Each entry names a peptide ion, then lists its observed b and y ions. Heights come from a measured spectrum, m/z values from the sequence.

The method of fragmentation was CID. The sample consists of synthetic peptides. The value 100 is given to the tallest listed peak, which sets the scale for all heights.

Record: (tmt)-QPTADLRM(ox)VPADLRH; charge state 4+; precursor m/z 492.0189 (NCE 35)
156.077,"6" y1+
213.135,"24" y3++
269.821,"8" y7+++
270.648,"3" y4++
312.178,"4" y2+
354.693,"22" y6++
358.229,"8" b1+
404.227,"12" y7++
408.561,"100" y10+++
425.262,"12" y3+
446.903,"20" y11+++
470.582,"16" y12+++
477.745,"11" y8++
506.293,"2" b7++
536.616,"1" y14+++
540.289,"21" y4+
555.795,"2" y9++
556.329,"4" b3+
579.811,"13" b8++
604.000,"28" b14+++
611.326,"11" y5+
612.338,"13" y10++
627.366,"2" b4+
629.345,"61" b9++
669.851,"10" y11++
705.370,"16" y12++
708.379,"18" y6+
713.390,"5" b11++
742.393,"37" b5+
755.893,"3" y13++
770.903,"43" b12++
827.445,"4" b13++

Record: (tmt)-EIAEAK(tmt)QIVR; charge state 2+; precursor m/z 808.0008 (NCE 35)
359.213,"82" b1+
472.297,"73" b2+
515.330,"24" y4+
536.837,"6" y7++
543.334,"33" b3+
550.839,"18" b6++
572.356,"6" y8++
614.869,"48" b7++
628.898,"91" y9++
671.411,"85" b8++
672.377,"79" b4+
720.945,"76" b9++
743.414,"48" b5+
872.588,"24" y5+
943.625,"100" y6+
1072.668,"27" y7+
1100.672,"18" b6+
1143.705,"64" y8+
1228.730,"12" b7+
1256.789,"82" y9+
1341.814,"24" b8+
1440.883,"70" b9+

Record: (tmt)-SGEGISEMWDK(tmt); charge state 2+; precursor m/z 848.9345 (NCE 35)
317.202,"4" b1+
374.224,"4" b2+
376.276,"63" y1+
491.303,"12" y2+
503.266,"24" b3+
560.288,"12" b4+
673.372,"19" b5+
677.382,"15" y3+
690.837,"2" y10++
760.404,"11" b6+
808.422,"28" y4+
889.446,"28" b7+
937.465,"7" y5+
1020.487,"21" b8+
1024.497,"34" y6+
1137.581,"4" y7+
1194.603,"34" y8+
1206.566,"10" b9+
1321.593,"100" b10+
1323.645,"5" y9+
1380.667,"10" y10+

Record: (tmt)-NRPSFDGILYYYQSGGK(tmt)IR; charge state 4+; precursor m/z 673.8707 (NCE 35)
250.661,"2" b2++
288.203,"4" y2+
299.187,"3" b3++
342.703,"2" b4++
344.213,"2" b1+
351.745,"2" y4++
380.256,"2" y5++
416.237,"3" b5++
423.772,"3" y6++
434.245,"1" y9+++
473.751,"96" b6++
487.801,"6" y7++
488.600,"2" y10+++
500.314,"4" b2+
502.262,"10" b7++
526.294,"3" y11+++
558.804,"17" b8++
563.989,"3" y12+++
569.333,"12" y8++
582.996,"3" y13+++
597.367,"4" b3+
615.346,"30" b9++
621.339,"8" y14+++
645.461,"12" y3+
650.864,"42" y9++
684.399,"3" b4+
696.877,"25" b10++
699.372,"9" y16+++
702.482,"4" y4+
731.723,"8" y17+++
732.396,"37" y10++
759.504,"7" y5+
778.409,"24" b11++
783.757,"4" y18+++
788.938,"22" y11++
802.427,"13" b17+++
831.467,"5" b5+
840.121,"17" b18+++
845.480,"63" y12++
846.536,"65" y6+
859.941,"9" b12++
873.991,"100" y13++
923.970,"8" b13++
931.504,"27" y14++
946.494,"8" b6+
967.486,"2" b14++
974.594,"5" y7+
1003.516,"2" b7+
1005.038,"3" y15++
1024.507,"1" b16++
1048.554,"1" y16++
1097.081,"3" y17++
1116.600,"4" b8+
1137.658,"4" y8+
1229.684,"2" b9+
1300.721,"2" y9+
1463.784,"1" y10+
1555.811,"1" b11+

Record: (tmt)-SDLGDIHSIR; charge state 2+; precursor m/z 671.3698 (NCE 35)
288.203,"1" y2+
317.202,"3" b1+
375.235,"2" y3+
432.229,"33" b2+
484.256,"8" b7++
512.294,"5" y4+
513.272,"3" y9++
527.772,"9" b8++
545.313,"6" b3+
584.314,"3" b9++
602.335,"3" b4+
625.378,"100" y5+
717.362,"88" b5+
740.405,"3" y6+
797.426,"7" y7+
830.446,"12" b6+
910.510,"33" y8+
967.505,"5" b7+
1025.537,"4" y9+
1054.537,"3" b8+
1167.621,"6" b9+

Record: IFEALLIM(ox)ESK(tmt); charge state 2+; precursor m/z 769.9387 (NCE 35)
261.160,"1" b2+
376.276,"47" y1+
390.202,"3" b3+
461.239,"8" b4+
463.308,"33" y2+
539.823,"8" y7++
574.324,"23" b5+
575.341,"12" y8++
592.350,"33" y3+
639.862,"7" y9++
687.408,"48" b6+
713.397,"5" y10++
739.386,"100" y4+
800.492,"26" b7+
852.470,"55" y5+
947.527,"16" b8+
965.554,"27" y6+
1076.570,"16" b9+
1078.638,"12" y7+
1149.675,"4" y8+
1163.602,"18" b10+
1278.718,"1" y9+

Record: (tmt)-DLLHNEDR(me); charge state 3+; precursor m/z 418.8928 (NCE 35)
189.135,"18" y1+
304.162,"16" y2+
342.657,"62" y5++
345.197,"20" b1+
354.716,"47" b4++
399.199,"3" y6++
411.737,"18" b5++
433.204,"16" y3+
455.741,"18" y7++
458.281,"27" b2+
476.258,"15" b6++
533.772,"21" b7++
547.247,"89" y4+
571.365,"100" b3+
684.306,"11" y5+
708.424,"3" b4+

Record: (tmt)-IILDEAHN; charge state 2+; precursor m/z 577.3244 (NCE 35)
270.120,"14" y2+
341.157,"13" y3+
343.254,"6" b1+
456.338,"5" b2+
470.199,"16" y4+
511.298,"88" b7++
569.422,"25" b3+
585.226,"1" y5+
684.449,"50" b4+
698.310,"2" y6+
811.394,"4" y7+
813.492,"43" b5+
884.529,"100" b6+

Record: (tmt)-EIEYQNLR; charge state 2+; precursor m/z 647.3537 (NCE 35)
288.203,"4" y2+
359.213,"41" b1+
402.246,"5" y3+
472.297,"25" b2+
530.305,"8" y4+
601.339,"100" b3+
693.368,"73" y5+
764.403,"29" b4+
822.410,"32" y6+
892.461,"35" b5+
935.495,"53" y7+
1006.504,"42" b6+
1119.588,"27" b7+

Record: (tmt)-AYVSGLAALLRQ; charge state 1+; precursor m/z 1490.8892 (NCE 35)
464.271,"9" b2+
563.339,"16" b3+
600.383,"2" y5+
650.371,"13" b4+
671.420,"1" y6+
707.393,"31" b5+
784.504,"1" y7+
820.477,"54" b6+
841.525,"5" y8+
891.514,"71" b7+
928.557,"3" y9+
962.551,"100" b8+
1027.626,"4" y10+
1075.635,"67" b9+
1188.719,"31" b10+
1190.689,"6" y11+
1344.820,"56" b11+

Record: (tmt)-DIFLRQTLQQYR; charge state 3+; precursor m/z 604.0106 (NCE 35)
175.119,"5" y1+
233.624,"2" y3++
338.182,"5" y2+
345.197,"32" b1+
354.195,"2" y5++
404.719,"1" y6++
437.771,"36" b5++
458.281,"28" b2+
466.241,"9" y3+
501.800,"7" b6++
546.799,"9" y8++
552.324,"19" b7++
594.299,"19" y4+
608.866,"6" b8++
672.896,"51" b9++
676.875,"5" y10++
707.383,"17" y5+
718.434,"21" b4+
733.417,"100" y11++
736.925,"84" b10++
808.431,"19" y6+
818.456,"46" b11++
874.535,"2" b5+
936.490,"21" y7+